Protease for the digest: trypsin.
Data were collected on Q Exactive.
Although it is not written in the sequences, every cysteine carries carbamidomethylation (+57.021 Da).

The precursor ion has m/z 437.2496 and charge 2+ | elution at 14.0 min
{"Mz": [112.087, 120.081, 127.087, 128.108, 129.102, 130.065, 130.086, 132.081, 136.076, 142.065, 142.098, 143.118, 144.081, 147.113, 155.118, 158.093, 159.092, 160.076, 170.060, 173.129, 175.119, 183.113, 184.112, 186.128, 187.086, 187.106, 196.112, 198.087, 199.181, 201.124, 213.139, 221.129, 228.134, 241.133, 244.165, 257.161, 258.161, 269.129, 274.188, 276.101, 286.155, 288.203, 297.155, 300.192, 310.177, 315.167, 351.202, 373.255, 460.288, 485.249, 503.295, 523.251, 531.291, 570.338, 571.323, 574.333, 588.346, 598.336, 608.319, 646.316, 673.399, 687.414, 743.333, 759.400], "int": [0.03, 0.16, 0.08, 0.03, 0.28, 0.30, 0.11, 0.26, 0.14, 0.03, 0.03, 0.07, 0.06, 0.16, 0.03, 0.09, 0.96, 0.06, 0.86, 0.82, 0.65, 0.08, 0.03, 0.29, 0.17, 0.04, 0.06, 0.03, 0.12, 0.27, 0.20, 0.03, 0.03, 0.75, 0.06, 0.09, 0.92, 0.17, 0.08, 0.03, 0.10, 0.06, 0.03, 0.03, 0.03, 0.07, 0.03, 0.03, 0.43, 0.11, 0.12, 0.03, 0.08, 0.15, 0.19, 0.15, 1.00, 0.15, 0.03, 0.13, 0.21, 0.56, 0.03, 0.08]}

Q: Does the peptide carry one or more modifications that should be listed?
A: No reportable modification.

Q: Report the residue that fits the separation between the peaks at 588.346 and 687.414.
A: gap=99.068; residue=valine (V); residue mass=99.068

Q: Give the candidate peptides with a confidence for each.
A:
* WVQSVVR | 0.99

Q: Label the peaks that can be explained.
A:
m/z 112.087: imm(R-NH3)
m/z 158.093: y1-NH3+
m/z 159.092: imm(W)
m/z 175.119: y1+
m/z 187.106: int SV
m/z 228.134: int VQ
m/z 257.161: y2-NH3+
m/z 258.161: a2+
m/z 274.188: y2+
m/z 286.155: b2+
m/z 297.155: int VQS-H2O
m/z 315.167: int VQS
m/z 373.255: y3+
m/z 460.288: y4+
m/z 570.338: y5-H2O+
m/z 571.323: y5-NH3+
m/z 588.346: y5+
m/z 687.414: y6+

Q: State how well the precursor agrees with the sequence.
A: The error is -2.5 ppm, given a calculated m/z of 437.2507.

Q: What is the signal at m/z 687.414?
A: Assignment for m/z 687.414: y6+, i.e. the last 6 residues (VQSVVR), charge 1+.